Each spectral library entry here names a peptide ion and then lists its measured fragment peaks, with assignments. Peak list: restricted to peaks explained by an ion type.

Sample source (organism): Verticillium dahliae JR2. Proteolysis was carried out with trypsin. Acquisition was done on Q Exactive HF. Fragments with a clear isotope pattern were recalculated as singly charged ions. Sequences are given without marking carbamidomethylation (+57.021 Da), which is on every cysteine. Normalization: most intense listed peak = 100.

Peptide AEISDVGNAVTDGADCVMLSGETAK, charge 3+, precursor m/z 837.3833
173.092 / 15 a2
201.087 / 34 b2
217.082 / 8 int. TD
218.150 / 9 y2
243.108 / 8 int. GNA
244.093 / 10 int. DGA
274.103 / 17 int. TDG
276.065 / 9 int. DC
314.173 / 10 b3
319.197 / 29 y3
498.218 / 8 b5-H2O
505.262 / 49 y5
516.231 / 14 b5
592.295 / 100 y6
597.282 / 8 b6-H2O
615.297 / 22 b6
705.379 / 79 y7
786.372 / 12 b8
840.371 / 10 b9-NH3
857.402 / 39 b9
935.490 / 51 y9
956.468 / 19 b10
1095.520 / 25 y10
1210.539 / 51 y11
1453.620 / 15 y14
1554.678 / 30 y15
Confidence: 0.99

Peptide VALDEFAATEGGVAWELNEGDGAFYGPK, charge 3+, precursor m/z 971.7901
228.134 / 5 int. LN
244.165 / 17 y2
258.124 / 8 int. AW
301.187 / 42 y3
316.131 / 14 int. WE
387.167 / 6 int. AWE
464.253 / 32 y4
611.317 / 37 y5
675.333 / 6 b6
739.377 / 53 y7
817.396 / 5 b8
854.407 / 9 y8
900.441 / 7 b9-H2O
911.425 / 100 y9
1022.456 / 6 y10-H2O
1023.436 / 6 y10-NH3
1040.470 / 42 y10
1154.514 / 88 y11
1161.523 / 10 b12
1260.609 / 6 b13
1267.591 / 63 y12
1331.653 / 7 b14
1378.639 / 5 y13-H2O
1379.600 / 8 y13-NH3
1396.617 / 40 y13
1582.711 / 14 y14
Confidence: 0.99

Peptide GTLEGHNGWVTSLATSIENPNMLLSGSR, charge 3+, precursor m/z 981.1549
272.160 / 12 b3
319.173 / 5 y3
406.206 / 16 y4
519.291 / 12 y5
611.286 / 11 b12-H2O++
632.371 / 10 y6
676.836 / 3 b13++
763.410 / 4 y7
877.452 / 4 y8
952.422 / 10 b9
974.511 / 100 y9
1051.493 / 25 b10
1088.554 / 46 y10
1134.519 / 4 b11-H2O
1152.540 / 5 b11
1217.592 / 86 y11
1221.554 / 11 b12-H2O
1239.578 / 9 b12
1330.683 / 18 y12
1334.623 / 4 b13-H2O
1352.653 / 9 b13
1417.713 / 18 y13
1423.683 / 14 b14
1518.750 / 17 y14
1589.784 / 15 y15
Confidence: 0.99